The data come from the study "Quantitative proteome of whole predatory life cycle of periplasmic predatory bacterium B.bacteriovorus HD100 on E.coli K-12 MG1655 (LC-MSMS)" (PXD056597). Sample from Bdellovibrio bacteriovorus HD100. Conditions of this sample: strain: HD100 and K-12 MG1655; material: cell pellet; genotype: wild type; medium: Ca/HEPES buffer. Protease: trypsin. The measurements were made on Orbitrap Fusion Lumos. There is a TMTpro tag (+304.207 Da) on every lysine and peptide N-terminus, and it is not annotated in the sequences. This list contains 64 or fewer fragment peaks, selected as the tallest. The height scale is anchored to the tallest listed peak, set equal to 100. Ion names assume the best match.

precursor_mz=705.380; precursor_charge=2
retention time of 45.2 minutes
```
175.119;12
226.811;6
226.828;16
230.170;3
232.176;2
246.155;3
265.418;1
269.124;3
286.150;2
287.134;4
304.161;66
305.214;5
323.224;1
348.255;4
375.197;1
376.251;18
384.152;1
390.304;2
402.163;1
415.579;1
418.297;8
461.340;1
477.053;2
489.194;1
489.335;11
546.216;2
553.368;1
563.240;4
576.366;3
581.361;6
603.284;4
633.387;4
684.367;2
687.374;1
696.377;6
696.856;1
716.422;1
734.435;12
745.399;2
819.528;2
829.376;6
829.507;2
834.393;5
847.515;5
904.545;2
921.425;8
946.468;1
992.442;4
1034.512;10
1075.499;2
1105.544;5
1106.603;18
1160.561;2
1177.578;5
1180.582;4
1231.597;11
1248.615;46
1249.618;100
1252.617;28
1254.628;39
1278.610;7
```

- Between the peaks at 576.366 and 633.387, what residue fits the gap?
  The distance between the peaks is 57.021, which fits the residue mass of glycine (G), 57.021.

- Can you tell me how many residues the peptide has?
  Its length is 11 residues.

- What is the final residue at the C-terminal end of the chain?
  Arginine [R].

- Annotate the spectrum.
  175.119 [y1] | 304.161 [y2] | 563.240 [y5] | 834.393 [y8] | 921.425 [y9] | 1034.512 [y10] | 376.251 [b1] | 489.335 [b2] | 576.366 [b3] | 633.387 [b4] | 734.435 [b5] | 847.515 [b6] | 904.545 [b7] | 1106.603 [b9] | 286.150 [y2-18] | 287.134 [y2-17] | 402.163 [y3-17] | 489.194 [y4-17] | 546.216 [y5-17] | 716.422 [b5-18] | 829.507 [b6-18] | 348.255 [a1] | 461.340 [a2] | 819.528 [a6] | 696.377 [parent-18^2] | 305.214 [cleaved tag]

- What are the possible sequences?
  AISGTIGSDER - almost certain
Probable co-eluting peptide: LYPENNEAR, 2+, precursor 705.37. Ions: 246.155 [y2] | 375.197 [y3] | 581.361 [b2] | 603.284 [y5] | 829.376 [y7] | 992.442 [y8]